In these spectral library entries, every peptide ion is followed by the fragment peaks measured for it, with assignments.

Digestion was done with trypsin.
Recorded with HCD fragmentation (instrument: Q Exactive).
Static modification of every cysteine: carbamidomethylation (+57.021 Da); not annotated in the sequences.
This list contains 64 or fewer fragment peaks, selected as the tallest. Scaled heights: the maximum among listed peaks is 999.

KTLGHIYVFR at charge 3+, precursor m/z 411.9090
86.01 94
86.10 943 = immonium L/I
96.77 61
101.07 142
102.06 75
110.07 142 = immonium H
120.08 257 = immonium F
129.10 256
130.09 86
131.03 199
136.08 202 = immonium Y
141.07 70
143.12 406
145.10 662
147.11 134
157.13 71
159.08 63
169.13 81
171.11 90
173.09 312
175.12 426 = y1
187.14 140
197.13 77
201.12 112
223.02 340
235.11 201
244.17 86
288.20 173
291.08 132
336.10 513
345.22 261
375.24 140
380.19 144
385.26 196
387.27 77
402.72 99
409.22 80 = y6-NH3++
417.73 67 = y6++
421.26 123 = y3
436.22 117
442.24 166
446.24 89 = y7++
459.27 999
470.24 63
480.26 86
537.32 106 = b5
549.31 96
553.31 105 = y9++
560.32 89
561.31 173
567.27 150
572.35 199
584.32 335 = y4
586.36 202
595.28 96
637.40 60
650.35 386
651.35 80
654.30 268
676.34 66
686.33 67
697.40 155 = y5
721.39 62
891.48 91 = y7
Confidence: 0.99

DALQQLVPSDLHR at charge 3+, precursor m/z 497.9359
120.08 111
129.10 95
131.08 98
136.08 678
155.08 84
159.08 273 = a2
166.09 57
173.09 93
173.13 98
175.12 291 = y1
183.08 101
187.07 188 = b2
201.09 237
240.10 57
242.15 143
249.12 239
254.15 69
257.12 84
271.14 72
272.12 185
288.20 125
292.13 54
300.15 89 = b3
312.12 121
343.16 85
350.17 84
353.18 130
354.19 69
362.69 336 = y6++
370.21 88 = internal-LQQ
383.15 165
396.19 145
401.17 66
416.26 245
425.26 125 = y3
454.19 206
472.20 94
473.28 93
524.29 66 = y9-NH3++
527.29 101
533.29 145
540.29 88 = y4
544.32 501
556.28 78 = b5
582.83 57
583.24 88
586.36 71
587.82 62 = y10-H2O++
601.25 93
611.34 365
627.32 127 = y5
654.27 60
667.88 118
669.36 81 = b6
672.28 98
694.38 69
706.36 60 = y6-H2O
707.38 676
723.43 104
724.37 999 = y6
820.46 109
823.44 87 = y7
838.45 140
891.51 91
Confidence: 0.98

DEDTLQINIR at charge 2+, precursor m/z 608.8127
84.05 131 = immonium E-H2O
84.08 160
86.10 999 = immonium L/I
101.07 158 = immonium Q
102.06 108 = immonium E
120.08 313
129.10 292
136.08 172
143.12 343
145.10 77
147.11 102
173.09 79
173.13 74
175.12 321 = y1
185.16 301
199.07 76
201.12 110
204.13 66
207.11 118
213.16 195
215.14 82
217.08 243 = a2
226.12 110
226.15 139
228.13 152
240.13 84
242.15 64
243.13 75
245.08 165 = b2
256.20 112
274.16 91
288.20 68 = y2
302.15 101
372.22 130
402.25 110 = y3
442.69 104
443.14 66 = b4-H2O
458.25 205
461.15 80 = b4
479.25 83
479.76 267
515.33 114 = y4
517.27 67
533.29 119
589.28 120
599.75 126
600.25 70
643.39 254 = y5
646.37 69
688.37 67
689.32 115
717.41 109
756.48 113 = y6
779.40 65
788.45 66
802.41 81
857.53 91 = y7
875.47 135
915.50 101
957.51 76
958.50 127
972.55 125 = y8
989.53 83
1004.52 157
Confidence: 0.99

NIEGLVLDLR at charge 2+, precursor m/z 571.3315
84.05 30 = immonium E-H2O
86.10 500 = immonium L/I
87.06 28 = a1
87.28 12
88.04 107 = immonium D
96.77 58
96.78 29
101.07 23
101.62 26
101.73 12
102.06 38 = immonium E
115.09 16
120.08 46
129.10 25
132.10 31
136.08 50
141.10 42
143.12 31
147.11 21
155.12 83
157.13 33
158.09 23 = y1-NH3
173.13 38
175.12 118 = y1
183.11 101
185.13 30
187.14 17
200.14 999 = a2
201.12 56 = internal-LD-CO
211.11 23 = b2-NH3
211.14 18
215.14 27 = internal-IE-CO
228.13 259 = b2
229.12 14 = internal-LD
231.17 18
243.13 20 = internal-IE
249.12 19
258.14 18
288.20 358 = y2
300.16 28 = internal-IEG
340.15 22 = b3-NH3
357.18 58 = b3
360.15 54
388.15 41
403.23 54 = y3
414.20 46 = b4
440.25 24
455.69 24
459.19 27
482.26 21
500.28 22
516.31 83 = y4
543.16 27
548.25 23
569.17 17
615.38 150 = y5
658.33 22
712.43 31
728.47 34 = y6
763.40 34
785.49 317 = y7
896.52 36 = y8-H2O
914.53 543 = y8
1037.60 74
Confidence: 0.99